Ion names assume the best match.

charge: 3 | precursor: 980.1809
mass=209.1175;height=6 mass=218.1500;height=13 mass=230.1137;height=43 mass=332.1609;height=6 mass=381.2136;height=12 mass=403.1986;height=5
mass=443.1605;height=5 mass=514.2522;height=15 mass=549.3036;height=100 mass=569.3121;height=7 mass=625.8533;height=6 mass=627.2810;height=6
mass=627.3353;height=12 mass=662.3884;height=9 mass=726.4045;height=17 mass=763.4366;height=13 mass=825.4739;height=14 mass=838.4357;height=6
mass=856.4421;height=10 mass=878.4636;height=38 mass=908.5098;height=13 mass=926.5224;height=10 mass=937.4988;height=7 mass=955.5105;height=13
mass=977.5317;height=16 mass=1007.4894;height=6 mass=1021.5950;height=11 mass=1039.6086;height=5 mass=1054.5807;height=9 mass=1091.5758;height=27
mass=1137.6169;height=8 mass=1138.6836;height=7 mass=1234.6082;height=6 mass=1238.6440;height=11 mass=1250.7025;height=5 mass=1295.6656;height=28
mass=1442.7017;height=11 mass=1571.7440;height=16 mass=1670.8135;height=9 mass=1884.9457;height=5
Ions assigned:
ion	m/z
y2 +AK	218.1500
y3 +Y	381.2136
y5 +PA	549.3036
y6 +L	662.3884
y7 +T	763.4366
y8 +D	878.4636
y9 +V	977.5317
y10 +N	1091.5758
y11 +F	1238.6440
y12 +G	1295.6656
y13 +M(ox)	1442.7017
y14 +E	1571.7440
y15 +V	1670.8135
y17 +TL	1884.9457
b2 +TQ	230.1137
b8	856.4421
b9 +V	955.5105
b10 +V	1054.5807
b8-H2O	838.4357
b9-H2O	937.4988
b11-H2O	1137.6169
b12-H2O	1250.7025
internal PAY	332.1609
internal PAYA	403.1986
internal PTLSD	514.2522
internal PTLSDI	627.3353
Peptide matches:
1. TQPTLSDIVVTLVEM(ox)GFNVDTLPAYAK (near certain)
Formula: C132H212N30O43S
Error: +5.6 ppm
Protein: Transcription initiation factor TFIID subunit 8 (TAF8, Q7Z7C8)
Position in protein: 86-112
Organism: Homo sapiens
Neutral mass: 2937.521 Da

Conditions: Source organism: Homo sapiens. Experimental condition: strain: HEK293T; material: cells; treatment: MAGED2 wild type bait; genotype: MAGED2 wild type. Digest: trypsin. The experiment used HCD for fragmentation.